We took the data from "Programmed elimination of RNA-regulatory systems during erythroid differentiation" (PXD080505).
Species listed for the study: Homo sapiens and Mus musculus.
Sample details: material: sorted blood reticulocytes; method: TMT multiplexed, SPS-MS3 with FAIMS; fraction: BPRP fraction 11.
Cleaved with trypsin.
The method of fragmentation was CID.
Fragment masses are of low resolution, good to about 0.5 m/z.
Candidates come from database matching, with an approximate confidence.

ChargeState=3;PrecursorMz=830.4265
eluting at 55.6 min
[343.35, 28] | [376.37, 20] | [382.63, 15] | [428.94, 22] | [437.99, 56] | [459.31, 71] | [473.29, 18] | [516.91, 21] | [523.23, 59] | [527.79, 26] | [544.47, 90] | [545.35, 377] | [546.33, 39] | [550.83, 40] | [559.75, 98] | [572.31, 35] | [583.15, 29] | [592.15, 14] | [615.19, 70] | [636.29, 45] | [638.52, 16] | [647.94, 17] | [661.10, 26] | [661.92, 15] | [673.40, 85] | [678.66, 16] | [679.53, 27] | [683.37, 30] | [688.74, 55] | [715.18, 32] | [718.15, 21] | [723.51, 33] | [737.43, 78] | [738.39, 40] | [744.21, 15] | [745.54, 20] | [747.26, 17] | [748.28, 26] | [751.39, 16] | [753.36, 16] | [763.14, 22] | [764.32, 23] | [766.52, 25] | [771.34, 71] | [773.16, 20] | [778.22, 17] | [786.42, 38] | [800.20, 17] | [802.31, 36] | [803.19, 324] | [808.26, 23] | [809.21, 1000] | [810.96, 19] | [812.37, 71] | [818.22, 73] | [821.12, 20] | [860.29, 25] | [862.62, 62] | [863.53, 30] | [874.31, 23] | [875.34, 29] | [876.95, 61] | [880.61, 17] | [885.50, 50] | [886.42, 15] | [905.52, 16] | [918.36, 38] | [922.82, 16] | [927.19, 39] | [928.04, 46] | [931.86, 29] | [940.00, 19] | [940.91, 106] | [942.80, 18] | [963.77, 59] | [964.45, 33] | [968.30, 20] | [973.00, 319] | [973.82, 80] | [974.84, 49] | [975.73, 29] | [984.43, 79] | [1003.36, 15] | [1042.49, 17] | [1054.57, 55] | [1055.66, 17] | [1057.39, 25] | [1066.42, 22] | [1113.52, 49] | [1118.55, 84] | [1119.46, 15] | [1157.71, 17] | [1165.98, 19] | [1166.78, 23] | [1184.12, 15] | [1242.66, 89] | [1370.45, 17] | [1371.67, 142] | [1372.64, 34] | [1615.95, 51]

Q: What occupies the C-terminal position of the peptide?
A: That is lysine (K).

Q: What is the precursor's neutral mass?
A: From (m/z − 1.00728) × 3 we get 2488.258 Da.

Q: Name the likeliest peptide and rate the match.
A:
1) [TMT6plex]-LSDPEGGVEEEPFHTIM[Oxidation]K[TMT6plex]: confident

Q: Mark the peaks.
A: b1 = 343.35, y1 = 376.37, y2 = 523.23, b3 = 545.35, b3 isotope = 546.33, y7^2 = 559.75, y3 = 636.29, y9^2 = 688.74, y4 = 737.43, y4 isotope = 738.39, b5 = 771.34, y11^2 = 803.19, b14^2 = 876.95, b7 = 885.50, b7 isotope = 886.42, y15^2 = 973.00, b17^2 = 1057.39, b9 = 1113.52, y7 = 1118.55, y7 isotope = 1119.46, b10 = 1242.66, b11 = 1371.67, b11 isotope = 1372.64

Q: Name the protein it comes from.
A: Condensin complex subunit 1 (Ncapd2, Q8K2Z4, Mus musculus), residues 1164 to 1181.

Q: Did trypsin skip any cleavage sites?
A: None were missed.

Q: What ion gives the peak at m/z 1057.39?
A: m/z 1057.39 is assigned as b17^2, that is, the first 17 residues (LSDPEGGVEEEPFHTIM), charge 2+.